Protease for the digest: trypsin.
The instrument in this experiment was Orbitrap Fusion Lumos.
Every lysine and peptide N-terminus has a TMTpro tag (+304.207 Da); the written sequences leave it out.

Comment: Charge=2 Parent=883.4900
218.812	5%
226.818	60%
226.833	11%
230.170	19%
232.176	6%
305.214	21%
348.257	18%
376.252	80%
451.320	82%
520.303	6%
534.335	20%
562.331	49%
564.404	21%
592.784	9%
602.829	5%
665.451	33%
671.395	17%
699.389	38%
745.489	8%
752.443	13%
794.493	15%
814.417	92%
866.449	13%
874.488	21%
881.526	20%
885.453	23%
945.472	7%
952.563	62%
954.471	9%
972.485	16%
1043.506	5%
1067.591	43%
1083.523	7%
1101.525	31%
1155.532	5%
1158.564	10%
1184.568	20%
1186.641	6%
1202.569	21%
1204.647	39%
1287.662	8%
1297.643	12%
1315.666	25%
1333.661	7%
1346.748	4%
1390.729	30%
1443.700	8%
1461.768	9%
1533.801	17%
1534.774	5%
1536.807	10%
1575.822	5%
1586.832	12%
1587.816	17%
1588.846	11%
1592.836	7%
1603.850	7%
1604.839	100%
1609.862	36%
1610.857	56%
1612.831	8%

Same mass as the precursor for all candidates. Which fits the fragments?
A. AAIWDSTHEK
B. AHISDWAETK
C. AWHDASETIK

Choice C, AWHDASETIK. In terms of matched b and y ions, the counts are 4 for A, 5 for B and 19 for C.

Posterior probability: 99%
Explained peaks: 814.417 is b4, 451.320 is y1, 376.252 is b1, 952.563 is y6, 562.331 is b2, 1067.591 is y7, 1204.647 is y8, 699.389 is b3, 665.451 is y3, 1101.525 is b7, 1390.729 is y9, 1315.666 is b9, 885.453 is b5, 305.214 is whole tag, 1202.569 is b8, 564.404 is y2, 874.488 is precursor-H2O++, 1184.568 is b8-H2O, 534.335 is a2, 881.526 is y5, 348.257 is a1, 671.395 is a3, 972.485 is b6, 794.493 is y4, 1297.643 is b9-H2O, 954.471 is b6-H2O, 592.784 is b8-H2O++, 1287.662 is a9, 1083.523 is b7-H2O, 1186.641 is y8-H2O, 602.829 is y8++